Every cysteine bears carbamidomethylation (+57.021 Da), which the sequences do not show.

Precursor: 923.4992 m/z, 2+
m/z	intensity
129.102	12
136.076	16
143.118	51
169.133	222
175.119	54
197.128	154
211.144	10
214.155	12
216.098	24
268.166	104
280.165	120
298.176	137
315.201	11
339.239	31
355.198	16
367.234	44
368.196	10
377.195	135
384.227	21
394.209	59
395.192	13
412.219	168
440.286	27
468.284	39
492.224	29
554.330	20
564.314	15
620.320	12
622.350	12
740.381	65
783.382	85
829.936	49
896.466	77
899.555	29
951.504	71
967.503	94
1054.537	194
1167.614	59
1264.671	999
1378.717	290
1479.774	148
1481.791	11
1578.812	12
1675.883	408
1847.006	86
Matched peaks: 136.076 (Imm-Y); 143.118 (a2); 169.133 (internal PV-CO); 175.119 (y1); 197.128 (internal PV); 211.144 (internal LP); 216.098 (internal TN); 268.166 (b3); 280.165 (internal PVT-H2O); 298.176 (internal PVT); 339.239 (a4); 367.234 (b4); 377.195 (y3); 412.219 (internal PVTN); 440.286 (a5); 468.284 (b5); 492.224 (y4); 564.314 (b6-H2O); 620.320 (y5); 740.381 (y13(2+)); 783.382 (y6); 829.936 (y15-NH3(2+)); 896.466 (y7); 967.503 (y8); 1054.537 (y9); 1167.614 (y10); 1264.671 (y11); 1378.717 (y12); 1479.774 (y13); 1578.812 (y14); 1675.883 (y15)
Match: GLPVTNPLSAIYKDAMR
ID confidence: 0.99
Modifications: none; Precursor error: +1.1 ppm; Share of listed intensity explained: 91%; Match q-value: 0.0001; From protein: Putative phosphomethylpyrimidine kinase (thiD, A0A060HDX8); Order not fixed by the main ion series: G1-L2, A15-M16

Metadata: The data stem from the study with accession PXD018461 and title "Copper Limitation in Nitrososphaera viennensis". The sample analysed here came from Nitrososphaera viennensis EN76. Biomass filtered, bead-beating lysis, TRIzol protein extraction, methanol/acetone wash, in-solution Lys-C/trypsin digestion, desalting; 0.5 µg peptides on EASY-Spray C18, label-free DDA HCD on Q Exactive Plus. Recorded for this sample: strain: EN76; material: cells; treatment: copper limitation (TETA chelator); time: 13 days; extract: TRIzol protein extract. Enzymatic digestion was performed using trypsin. Instrument for these spectra: Q Exactive Plus. Multiply charged fragments may be listed at their singly charged m/z, since the data were charge-deconvoluted.